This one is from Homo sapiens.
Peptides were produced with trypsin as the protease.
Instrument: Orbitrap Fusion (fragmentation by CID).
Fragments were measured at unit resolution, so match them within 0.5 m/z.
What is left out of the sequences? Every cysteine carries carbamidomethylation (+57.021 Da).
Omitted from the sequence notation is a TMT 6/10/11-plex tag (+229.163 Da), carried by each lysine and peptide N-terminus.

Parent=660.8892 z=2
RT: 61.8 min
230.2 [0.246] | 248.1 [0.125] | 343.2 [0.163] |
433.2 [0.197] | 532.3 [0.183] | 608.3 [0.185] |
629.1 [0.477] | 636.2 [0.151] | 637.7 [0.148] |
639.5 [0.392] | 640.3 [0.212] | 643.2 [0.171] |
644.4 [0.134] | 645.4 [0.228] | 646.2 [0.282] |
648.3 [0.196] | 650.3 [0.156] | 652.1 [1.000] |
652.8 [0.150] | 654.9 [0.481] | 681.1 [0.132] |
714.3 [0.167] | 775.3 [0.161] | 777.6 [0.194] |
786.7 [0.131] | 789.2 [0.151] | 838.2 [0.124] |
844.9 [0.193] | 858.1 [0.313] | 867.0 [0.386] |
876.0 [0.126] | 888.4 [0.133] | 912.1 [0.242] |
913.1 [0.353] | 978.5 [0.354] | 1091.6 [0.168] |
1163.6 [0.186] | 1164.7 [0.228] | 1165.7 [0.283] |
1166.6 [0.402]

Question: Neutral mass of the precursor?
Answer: Subtract 1.00728 from the m/z and multiply the result by 2: 1319.764 Da.

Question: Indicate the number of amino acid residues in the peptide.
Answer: 8 residues.

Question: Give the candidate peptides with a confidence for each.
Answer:
  LNSNMVGK, 0.95

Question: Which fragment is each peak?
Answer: {"433.2": "y2", "532.3": "y3", "777.6": "y5", "978.5": "y7", "343.2": "b1", "789.2": "b5", "888.4": "b6", "652.1": "precursor-H2O++"}

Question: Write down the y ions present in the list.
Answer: y2, y3, y5 and y7.

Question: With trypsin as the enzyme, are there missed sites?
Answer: No, none.

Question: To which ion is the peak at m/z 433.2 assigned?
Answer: It is y2 at m/z 433.2: the last 2 residues (GK), charge 1+.

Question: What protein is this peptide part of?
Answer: Gamma-aminobutyric acid receptor subunit gamma-1 (GABRG1, Q8N1C3), residues 135 to 142; the same sequence is also encoded elsewhere (other genes: 1).